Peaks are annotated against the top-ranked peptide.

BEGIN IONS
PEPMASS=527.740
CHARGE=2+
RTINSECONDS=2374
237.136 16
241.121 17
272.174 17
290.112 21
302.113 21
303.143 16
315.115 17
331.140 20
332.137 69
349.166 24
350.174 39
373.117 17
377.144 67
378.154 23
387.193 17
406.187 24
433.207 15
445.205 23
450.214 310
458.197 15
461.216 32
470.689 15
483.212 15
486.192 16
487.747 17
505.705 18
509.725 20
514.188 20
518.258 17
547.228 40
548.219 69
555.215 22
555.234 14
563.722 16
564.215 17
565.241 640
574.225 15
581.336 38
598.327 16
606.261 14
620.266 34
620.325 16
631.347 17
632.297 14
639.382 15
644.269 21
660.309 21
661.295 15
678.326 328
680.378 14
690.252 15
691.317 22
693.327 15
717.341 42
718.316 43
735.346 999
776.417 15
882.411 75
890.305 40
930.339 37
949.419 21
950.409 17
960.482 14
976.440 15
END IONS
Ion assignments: y2 +C[Propionamide]R 349.166; y3 +T 450.214; y4 +D 565.241; y5 +I 678.326; y6 +G 735.346; y7 +F 882.411; b4 377.144; y2-NH3 332.137; y4-H2O 547.228; y4-NH3 548.219; y5-H2O 660.309; y5-NH3 661.295; y6-H2O 717.341; y6-NH3 718.316; y8-H2O^2 461.216; b3-H2O 302.113; int(FGID) 433.207
Assignment: DGFGIDTC[Propionamide]R, confident, 99%
Mods: propionamide on C8
Chemical formula: C43H67N13O16S
Theoretical neutral mass: 1053.4549 Da
Matched intensity: 75%
Cleavages seen: 6 of 8
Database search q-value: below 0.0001
Protein: Calpain small subunit 1 (CAPNS1, P04632)
Protein positions: 137-145
Precursor neutral mass: 1053.465 Da
Peptide ends: one end was not made by the enzyme
Residues whose order the peaks leave open: D1-G2, C8-R9

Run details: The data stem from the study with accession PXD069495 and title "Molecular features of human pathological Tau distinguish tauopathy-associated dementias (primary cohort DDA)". The specimen is from Homo sapiens. Sample conditions: material: cerebral cortex; clinical group: Alzheimer disease; extract: sarkosyl-insoluble fraction. Proteins were subjected to digestion with trypsin. Mass spectrometer used: timsTOF Pro.